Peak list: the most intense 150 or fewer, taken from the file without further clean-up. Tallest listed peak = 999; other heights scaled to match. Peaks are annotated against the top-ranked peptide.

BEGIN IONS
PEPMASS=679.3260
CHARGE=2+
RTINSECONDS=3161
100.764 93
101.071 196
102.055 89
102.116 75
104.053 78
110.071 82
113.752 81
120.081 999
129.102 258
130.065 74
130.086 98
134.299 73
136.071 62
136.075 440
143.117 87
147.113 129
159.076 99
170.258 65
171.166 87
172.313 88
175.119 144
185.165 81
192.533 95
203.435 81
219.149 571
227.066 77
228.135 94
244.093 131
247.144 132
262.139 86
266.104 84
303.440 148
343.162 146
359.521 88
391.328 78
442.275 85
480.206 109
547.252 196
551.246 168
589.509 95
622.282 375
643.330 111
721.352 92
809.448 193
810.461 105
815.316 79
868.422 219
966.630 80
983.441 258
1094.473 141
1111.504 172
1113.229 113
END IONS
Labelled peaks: 101.07 = imm Q | 120.08 = imm F | 129.10 = y1-H2O | 130.09 = y1-NH3 | 147.11 = y1 | 219.15 = a2 | 228.14 = internal VQ | 244.09 = internal QD | 247.14 = b2 | 262.14 = y2 | 343.16 = internal VQD | 480.21 = y3 | 547.25 = y9-H2O 2+ | 551.25 = y4 | 622.28 = y5 | 721.35 = y6 | 868.42 = y7 | 983.44 = y8 | 1094.47 = y9-NH3 | 1111.50 = y9
Matches:
- FVQDFVAAW[+31.9898]DK, probability 90%
Calculated monoisotopic mass: 1356.6350 Da
Share of listed intensity explained: 58%
Backbone bonds with an ion: 9 of 10
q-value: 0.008
Species: Mycobacterium tuberculosis

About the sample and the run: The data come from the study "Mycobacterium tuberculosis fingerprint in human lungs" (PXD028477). Organisms in this study: Homo sapiens and Mycobacterium tuberculosis H37Rv. Recorded for this sample: material: exhaled breath condensate; extract: total protein, trypsin digest. Enzymatic digestion was performed using trypsin. The instrument used was Q Exactive HF-X.